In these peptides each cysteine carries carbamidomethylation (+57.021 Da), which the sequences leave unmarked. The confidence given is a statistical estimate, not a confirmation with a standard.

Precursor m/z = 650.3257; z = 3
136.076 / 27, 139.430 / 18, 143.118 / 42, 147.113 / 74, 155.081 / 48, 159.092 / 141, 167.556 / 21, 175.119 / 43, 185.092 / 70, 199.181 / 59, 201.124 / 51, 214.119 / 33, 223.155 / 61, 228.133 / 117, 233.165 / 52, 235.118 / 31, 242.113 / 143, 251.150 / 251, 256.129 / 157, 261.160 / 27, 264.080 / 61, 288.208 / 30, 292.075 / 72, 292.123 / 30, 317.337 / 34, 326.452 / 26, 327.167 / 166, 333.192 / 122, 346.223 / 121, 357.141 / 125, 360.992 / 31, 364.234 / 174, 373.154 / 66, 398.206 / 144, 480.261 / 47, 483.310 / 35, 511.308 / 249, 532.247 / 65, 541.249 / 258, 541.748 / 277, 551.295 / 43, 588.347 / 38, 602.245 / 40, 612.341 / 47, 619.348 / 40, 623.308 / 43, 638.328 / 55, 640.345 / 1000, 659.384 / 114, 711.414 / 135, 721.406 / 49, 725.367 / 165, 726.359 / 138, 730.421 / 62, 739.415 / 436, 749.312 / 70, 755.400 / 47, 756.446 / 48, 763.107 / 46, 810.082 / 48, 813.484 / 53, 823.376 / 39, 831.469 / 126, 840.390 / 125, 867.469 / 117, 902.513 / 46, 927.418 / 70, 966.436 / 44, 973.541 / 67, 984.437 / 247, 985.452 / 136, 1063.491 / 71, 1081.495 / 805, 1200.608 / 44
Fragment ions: 147.113 [y1], 333.192 [y2], 480.261 [y3], 551.295 [y4], 638.328 [y5], 725.367 [y6], 840.390 [y7], 927.418 [y8], 984.437 [y9], 1081.495 [y10], 541.249 [y10^2], 251.150 [b2], 364.234 [b3], 511.308 [b4], 640.345 [b5], 739.415 [b6], 867.469 [b7], 966.436 [y9-H2O], 1063.491 [y10-H2O], 532.247 [y10-H2O^2], 346.223 [b3-H2O], 721.406 [b6-H2O], 223.155 [a2], 483.310 [a4], 711.414 [a6], 155.081 [PG internal], 228.133 [VQ internal], 233.165 [LF-CO internal], 242.113 [PGS internal], 261.160 [LF internal], 357.141 [PGSD internal], 159.092 [immonium W], 541.748 [y10^2 isotope]
Suggested sequence: HLLFEVQPGSDSSAFWK with an M+1 precursor
Confidence: 90%
Intensity explained: 70%; Residues whose order the peaks leave open: H1-L2

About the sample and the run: Taxon: Homo sapiens. The sample: run type: fraction series; strain: MHCC97H; material: cells; health: hepatocellular carcinoma; method: Q Exactive, data-dependent LC-MS/MS; fraction: fraction 13. Fragmented by HCD.